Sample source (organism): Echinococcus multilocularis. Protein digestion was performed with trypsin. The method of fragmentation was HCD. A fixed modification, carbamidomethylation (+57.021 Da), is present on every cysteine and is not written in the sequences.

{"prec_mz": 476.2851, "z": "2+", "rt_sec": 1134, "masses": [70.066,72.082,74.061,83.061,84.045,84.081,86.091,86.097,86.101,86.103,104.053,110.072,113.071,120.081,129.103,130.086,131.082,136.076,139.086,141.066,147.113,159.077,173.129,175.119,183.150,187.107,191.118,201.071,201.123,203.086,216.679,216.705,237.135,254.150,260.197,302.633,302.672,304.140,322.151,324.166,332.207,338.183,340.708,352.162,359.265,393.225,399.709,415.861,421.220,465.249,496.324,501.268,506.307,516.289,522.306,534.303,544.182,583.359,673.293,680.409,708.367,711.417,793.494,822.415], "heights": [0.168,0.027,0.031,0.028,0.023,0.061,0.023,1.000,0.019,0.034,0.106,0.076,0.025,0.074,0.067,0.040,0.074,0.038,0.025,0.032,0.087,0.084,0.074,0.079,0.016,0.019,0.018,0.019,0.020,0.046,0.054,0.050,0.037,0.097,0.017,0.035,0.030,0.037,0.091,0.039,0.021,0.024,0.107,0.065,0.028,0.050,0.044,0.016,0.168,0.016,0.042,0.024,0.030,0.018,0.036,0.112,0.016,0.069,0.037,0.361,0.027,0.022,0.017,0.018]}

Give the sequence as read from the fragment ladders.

The precursor has m/z 476.2851 and charge 2+, which gives a neutral mass of 950.556 Da.

y ions, from the C-terminus, starting at water plus a proton (19.018):
y1 147.113: +128.095 = K
y2 260.197: +113.084 = L/I
y3 359.265: +99.068 = V
y4 496.324: +137.059 = H
y5 583.359: +87.035 = S
y6 680.409: +97.050 = P
y7 793.494: +113.085 = L/I
What is left from the last y ion to MH+: 158.07 = a gap consistent with A + S, or G + T

Partial sequence: <158.07>LPSHVLK. Each L may be isoleucine.

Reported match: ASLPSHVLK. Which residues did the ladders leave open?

158.07 Da is AS, whose residues add up to 158.069.
The peptide's calculated mass is 950.555 Da.

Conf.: 99%
What each peak is: {"imm. P": 70.066, "imm. V": 72.082, "imm. K-NH3": 84.081, "imm. L/I": 86.097, "imm. H": 110.072, "y1-H2O": 129.103, "y1-NH3": 130.086, "a2": 131.082, "b2-H2O": 141.066, "y1": 147.113, "b2": 159.077, "SL-CO internal": 173.129, "SL internal": 201.123, "HV internal": 237.135, "b3-H2O": 254.150, "y2": 260.197, "PSH-H2O internal": 304.140, "PSH internal": 322.151, "SHV internal": 324.166, "y6(2+)": 340.708, "y3": 359.265, "PSHV internal": 421.220, "y4": 496.324, "PSHVL internal": 534.303, "y5": 583.359, "y6": 680.409, "y7": 793.494}